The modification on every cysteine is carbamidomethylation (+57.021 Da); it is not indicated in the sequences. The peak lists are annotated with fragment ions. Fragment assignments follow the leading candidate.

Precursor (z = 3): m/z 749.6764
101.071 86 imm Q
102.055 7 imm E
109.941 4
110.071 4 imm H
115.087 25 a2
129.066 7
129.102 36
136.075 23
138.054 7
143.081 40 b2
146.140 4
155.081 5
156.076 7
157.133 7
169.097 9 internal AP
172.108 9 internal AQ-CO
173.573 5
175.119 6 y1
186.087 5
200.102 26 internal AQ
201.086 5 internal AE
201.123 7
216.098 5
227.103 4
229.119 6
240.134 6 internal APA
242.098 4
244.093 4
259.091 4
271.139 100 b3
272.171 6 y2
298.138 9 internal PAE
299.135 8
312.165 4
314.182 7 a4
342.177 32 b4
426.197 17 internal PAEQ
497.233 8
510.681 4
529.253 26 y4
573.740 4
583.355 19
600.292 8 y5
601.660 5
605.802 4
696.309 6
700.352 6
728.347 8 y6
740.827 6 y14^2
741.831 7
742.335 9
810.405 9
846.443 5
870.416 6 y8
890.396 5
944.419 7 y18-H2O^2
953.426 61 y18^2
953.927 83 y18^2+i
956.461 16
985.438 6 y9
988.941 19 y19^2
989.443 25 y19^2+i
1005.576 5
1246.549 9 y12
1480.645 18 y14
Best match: AAQAPAEQPHSSSDAAQAPCPR
ID confidence: very high, 99%
Alternative assignments: none in contention
Molecular formula: C91H143N31O34S | Monoisotopic mass: 2246.0134 Da | Cleavages seen: 12 of 21 | Protein match: DNA-3-methyladenine glycosylase (MPG, P29372) | Protein positions: 37-58 | Precursor neutral mass: 2246.007 Da

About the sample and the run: The analysed material came from Homo sapiens. Conditions of this sample: method: strong cation exchange fractionation; extract: strong cation exchange peptide fraction; fraction: SCX fraction 3. Dissociation method: HCD.